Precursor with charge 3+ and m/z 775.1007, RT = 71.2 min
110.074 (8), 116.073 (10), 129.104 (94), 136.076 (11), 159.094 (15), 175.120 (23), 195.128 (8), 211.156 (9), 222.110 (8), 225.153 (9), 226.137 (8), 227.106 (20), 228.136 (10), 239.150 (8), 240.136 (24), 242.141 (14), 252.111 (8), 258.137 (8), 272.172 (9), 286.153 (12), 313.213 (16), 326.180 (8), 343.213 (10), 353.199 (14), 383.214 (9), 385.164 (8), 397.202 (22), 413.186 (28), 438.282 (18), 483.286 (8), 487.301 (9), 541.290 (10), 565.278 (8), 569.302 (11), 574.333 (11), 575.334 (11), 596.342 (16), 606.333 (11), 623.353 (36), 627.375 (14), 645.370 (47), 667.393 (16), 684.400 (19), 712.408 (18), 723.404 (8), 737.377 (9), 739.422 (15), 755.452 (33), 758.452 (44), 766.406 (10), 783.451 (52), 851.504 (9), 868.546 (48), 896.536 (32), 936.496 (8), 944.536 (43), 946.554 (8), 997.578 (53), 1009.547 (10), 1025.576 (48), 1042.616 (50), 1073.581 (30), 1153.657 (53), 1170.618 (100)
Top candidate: RVNIGTAALEKPEWIASAIQR
Posterior probability: 0.99
Other possibilities: none
Mods: none; Formula: C103H171N31O30; Precursor mass error: -0.2 ppm; Intensity explained: 52%; Cleavages seen: 12 of 20; Protein match: 1-(5-phosphoribosyl)-5-[(5-phosphoribosylamino)methylideneamino] imidazole-4-carboxamide isomerase (hisA, O68602); Position in protein: 99-119; Residues the ladder does not order: R1-A7, A18-Q20
Peak labels:
  175.120 y_1
  487.301 y_4
  574.333 y_5
  645.370 y_6
  758.452 y_7
  944.536 y_8
  1073.581 y_9
  1170.618 y_10
  712.408 b_7
  783.451 b_8
  896.536 b_9
  1025.576 b_10
  286.153 y_2-NH3
  239.150 b_2-NH3
  353.199 b_3-NH3
  755.452 a_8
  868.546 a_9
  997.578 a_10
  227.106 int PE
  228.136 int NI
  413.186 int PEW
  159.094 imm(W)

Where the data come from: This one is from Corynebacterium glutamicum ATCC 13032. Experimental condition: strain: ATCC 13032; genotype: wild type; material: cells; medium: glucose minimal medium; time: late exponential phase; treatment: regular iron; dose: 36 µM iron. Digestion protease: trypsin. Recorded on TripleTOF 6600.